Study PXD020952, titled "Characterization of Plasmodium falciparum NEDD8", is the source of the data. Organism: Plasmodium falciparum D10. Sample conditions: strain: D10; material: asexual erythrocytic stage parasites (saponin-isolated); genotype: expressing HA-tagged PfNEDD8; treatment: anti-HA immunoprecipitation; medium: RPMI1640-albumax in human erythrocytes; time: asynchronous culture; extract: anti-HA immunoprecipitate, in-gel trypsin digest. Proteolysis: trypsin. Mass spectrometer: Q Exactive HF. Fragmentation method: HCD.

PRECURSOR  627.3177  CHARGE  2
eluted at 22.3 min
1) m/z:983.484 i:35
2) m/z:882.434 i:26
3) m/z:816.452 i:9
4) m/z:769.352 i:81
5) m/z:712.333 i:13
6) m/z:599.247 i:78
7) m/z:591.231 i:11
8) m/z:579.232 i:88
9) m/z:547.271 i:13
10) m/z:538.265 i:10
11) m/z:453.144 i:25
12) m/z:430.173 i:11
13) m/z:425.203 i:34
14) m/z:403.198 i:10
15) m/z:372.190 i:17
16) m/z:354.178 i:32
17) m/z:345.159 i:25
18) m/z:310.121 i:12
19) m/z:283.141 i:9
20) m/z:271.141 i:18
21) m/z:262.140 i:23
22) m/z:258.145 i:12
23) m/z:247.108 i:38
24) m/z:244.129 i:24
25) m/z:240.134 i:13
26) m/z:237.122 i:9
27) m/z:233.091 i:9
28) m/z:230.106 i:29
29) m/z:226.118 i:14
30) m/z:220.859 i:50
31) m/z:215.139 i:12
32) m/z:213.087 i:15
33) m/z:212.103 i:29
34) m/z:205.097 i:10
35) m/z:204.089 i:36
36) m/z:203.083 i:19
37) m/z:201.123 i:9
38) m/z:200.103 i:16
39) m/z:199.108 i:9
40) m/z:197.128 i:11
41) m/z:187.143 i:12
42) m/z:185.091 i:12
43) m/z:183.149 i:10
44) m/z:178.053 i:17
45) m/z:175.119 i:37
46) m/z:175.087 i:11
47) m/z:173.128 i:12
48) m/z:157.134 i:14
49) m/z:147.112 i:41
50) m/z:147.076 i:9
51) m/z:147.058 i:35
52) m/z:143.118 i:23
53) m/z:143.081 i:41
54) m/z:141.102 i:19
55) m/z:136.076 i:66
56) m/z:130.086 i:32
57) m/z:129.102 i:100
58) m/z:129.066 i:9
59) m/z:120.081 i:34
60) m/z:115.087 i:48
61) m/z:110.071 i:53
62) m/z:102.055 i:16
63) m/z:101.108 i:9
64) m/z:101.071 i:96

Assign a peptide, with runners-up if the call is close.
1. AAQTIGIC(pam)YDK (prob. 90%)

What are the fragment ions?
101.071 -> Imm-Q, 101.108 -> Imm-K, 115.087 -> a2, 129.102 -> y1-H2O, 130.086 -> y1-NH3, 136.076 -> Imm-Y, 143.081 -> b2, 147.112 -> y1, 244.129 -> y2-H2O, 262.140 -> y2, 271.141 -> b3, 345.159 -> int GIC(pam), 354.178 -> b4-H2O, 372.190 -> b4, 425.203 -> y3, 453.144 -> int C(pam)YD, 547.271 -> y9-H2O^2, 599.247 -> y4, 712.333 -> y5, 769.352 -> y6, 882.434 -> y7, 983.484 -> y8

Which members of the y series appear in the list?
y1, y2, y3, y4, y5, y6, y7 and y8.

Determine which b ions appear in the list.
b2, b3 and b4.

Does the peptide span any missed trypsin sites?
Count: 0.

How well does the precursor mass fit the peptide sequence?
That is an error of +6.9 ppm, since the calculated m/z is 627.3134.